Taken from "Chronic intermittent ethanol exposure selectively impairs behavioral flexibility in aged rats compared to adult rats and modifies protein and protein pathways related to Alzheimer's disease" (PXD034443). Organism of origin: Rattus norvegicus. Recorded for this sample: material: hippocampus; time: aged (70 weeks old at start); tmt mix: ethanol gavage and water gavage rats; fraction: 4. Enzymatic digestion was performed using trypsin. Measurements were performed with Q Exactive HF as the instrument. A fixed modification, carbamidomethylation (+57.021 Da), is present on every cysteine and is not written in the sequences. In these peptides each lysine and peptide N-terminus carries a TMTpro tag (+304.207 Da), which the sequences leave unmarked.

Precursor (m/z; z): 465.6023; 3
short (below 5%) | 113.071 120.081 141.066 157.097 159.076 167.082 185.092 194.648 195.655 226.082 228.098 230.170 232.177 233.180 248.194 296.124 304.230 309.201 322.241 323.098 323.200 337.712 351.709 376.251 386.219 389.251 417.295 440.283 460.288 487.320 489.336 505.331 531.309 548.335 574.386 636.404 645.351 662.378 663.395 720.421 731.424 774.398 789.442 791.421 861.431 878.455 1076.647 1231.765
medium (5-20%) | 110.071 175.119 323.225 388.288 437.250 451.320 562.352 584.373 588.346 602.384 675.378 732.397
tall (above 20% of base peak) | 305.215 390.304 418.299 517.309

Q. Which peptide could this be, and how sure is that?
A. LSGTGSAGATIR
Assignment confidence: very strong, 99%
Could also be: nothing close

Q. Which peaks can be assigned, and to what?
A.
141.066,GT-18 internal
159.076,GT internal
175.119,y1
305.215,whole tag
389.251,y3
390.304,a1
418.299,b1
460.288,y4
487.320,b2-18
505.331,b2
517.309,y5
562.352,b3
588.346,y6
663.395,b4
675.378,y7
720.421,b5
732.397,y8
789.442,b6-18

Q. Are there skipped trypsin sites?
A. None present.

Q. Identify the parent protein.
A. Phosphoglucomutase-1 (Pgm1, P38652), residues 504 to 515.

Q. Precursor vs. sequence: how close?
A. Referenced to the computed m/z of 465.6023, the error is +0.1 ppm.

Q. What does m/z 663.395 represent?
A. The m/z 663.395 peak is b4, meaning the first 4 residues (LSGT), charge 1+.